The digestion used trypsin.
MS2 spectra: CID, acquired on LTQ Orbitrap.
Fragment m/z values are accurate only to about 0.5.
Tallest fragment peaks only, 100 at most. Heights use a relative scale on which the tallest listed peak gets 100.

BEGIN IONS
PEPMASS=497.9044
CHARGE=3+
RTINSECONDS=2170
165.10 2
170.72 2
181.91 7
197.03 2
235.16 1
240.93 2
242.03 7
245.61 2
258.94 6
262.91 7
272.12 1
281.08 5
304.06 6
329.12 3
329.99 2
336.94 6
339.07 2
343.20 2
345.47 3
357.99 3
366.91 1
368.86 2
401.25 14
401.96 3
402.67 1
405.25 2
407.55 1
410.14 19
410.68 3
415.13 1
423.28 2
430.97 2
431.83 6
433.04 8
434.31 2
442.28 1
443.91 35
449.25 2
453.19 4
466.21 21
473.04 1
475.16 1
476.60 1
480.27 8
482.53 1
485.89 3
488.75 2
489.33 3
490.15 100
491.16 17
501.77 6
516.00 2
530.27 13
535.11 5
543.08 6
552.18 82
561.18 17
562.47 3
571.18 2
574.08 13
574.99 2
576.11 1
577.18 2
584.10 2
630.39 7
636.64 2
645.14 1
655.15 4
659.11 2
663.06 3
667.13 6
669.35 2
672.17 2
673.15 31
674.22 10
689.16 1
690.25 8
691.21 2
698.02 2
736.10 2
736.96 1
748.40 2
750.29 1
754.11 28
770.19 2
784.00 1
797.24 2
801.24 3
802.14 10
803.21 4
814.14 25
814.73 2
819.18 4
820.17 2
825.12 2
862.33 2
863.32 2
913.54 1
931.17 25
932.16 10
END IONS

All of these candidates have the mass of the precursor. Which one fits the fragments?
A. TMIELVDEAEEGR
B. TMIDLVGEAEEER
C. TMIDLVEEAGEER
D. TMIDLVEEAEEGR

TMIDLVEEAGEER, labeled C. Counting the matched b and y ions gives 12 for A, 9 for B, 16 for C and 14 for D.

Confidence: confident
Assigned peaks: 304.06 [y(2)]; 345.47 [y(6)(2+)]; 401.25 [y(7)-H2O(2+) or b(7)(2+)]; 410.14 [y(7)(2+)]; 433.04 [y(3)]; 466.21 [b(8)(2+)]; 490.15 [y(4)]; 491.16 [y(4)+i]; 530.27 [b(10)(2+)]; 543.08 [y(5)-H2O]; 561.18 [y(5)]; 574.08 [b(5)]; 574.99 [b(5)+i]; 673.15 [b(6)]; 674.22 [b(6)+i]; 690.25 [y(6)]; 691.21 [y(6)+i]; 802.14 [b(7)]; 803.21 [b(7)+i]; 819.18 [y(7)]; 820.17 [y(7)+i]; 931.17 [b(8)]; 932.16 [b(8)+i]